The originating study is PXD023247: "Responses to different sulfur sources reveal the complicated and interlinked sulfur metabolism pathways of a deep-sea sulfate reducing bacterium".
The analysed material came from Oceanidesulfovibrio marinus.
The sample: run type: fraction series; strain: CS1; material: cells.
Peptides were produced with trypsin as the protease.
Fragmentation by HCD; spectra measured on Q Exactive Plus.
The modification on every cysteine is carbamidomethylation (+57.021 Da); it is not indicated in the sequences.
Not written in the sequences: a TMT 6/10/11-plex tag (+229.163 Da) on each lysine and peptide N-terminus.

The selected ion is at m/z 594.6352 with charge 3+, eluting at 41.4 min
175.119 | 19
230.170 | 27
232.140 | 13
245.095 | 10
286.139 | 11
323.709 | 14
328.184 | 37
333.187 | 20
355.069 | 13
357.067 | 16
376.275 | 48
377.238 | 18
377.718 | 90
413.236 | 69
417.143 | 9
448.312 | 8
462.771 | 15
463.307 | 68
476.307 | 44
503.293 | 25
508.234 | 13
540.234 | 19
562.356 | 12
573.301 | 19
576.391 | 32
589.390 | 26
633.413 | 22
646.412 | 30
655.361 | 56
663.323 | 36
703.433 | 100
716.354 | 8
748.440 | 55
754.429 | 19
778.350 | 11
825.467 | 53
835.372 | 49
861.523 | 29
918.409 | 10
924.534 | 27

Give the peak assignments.
| m/z | ion |
|---|---|
| 175.12 | y(1) +R |
| 232.14 | y(2) +G |
| 333.19 | y(3) +T |
| 503.29 | y(5) +GL |
| 663.32 | y(6) +C |
| 778.35 | y(7) +D |
| 835.37 | y(8) +G |
| 540.23 | y(10)(2+) +PM[+15.9949] |
| 377.24 | b(1) +F |
| 476.31 | b(2) +V |
| 589.39 | b(3) +I |
| 646.41 | b(4) +G |
| 703.43 | b(5) +G |
| 918.41 | y(9)-CH4SO |
| 508.23 | y(10)-CH4SO(2+) |
| 448.31 | a(2) |
| 573.30 | precursor-CH4SO(3+) |
| 417.14 | int(PM[+15.9949]GD) |
| 230.17 | whole tag |

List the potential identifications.
FVIGGPM[+15.9949]GDCGLTGR [very strong, 99%]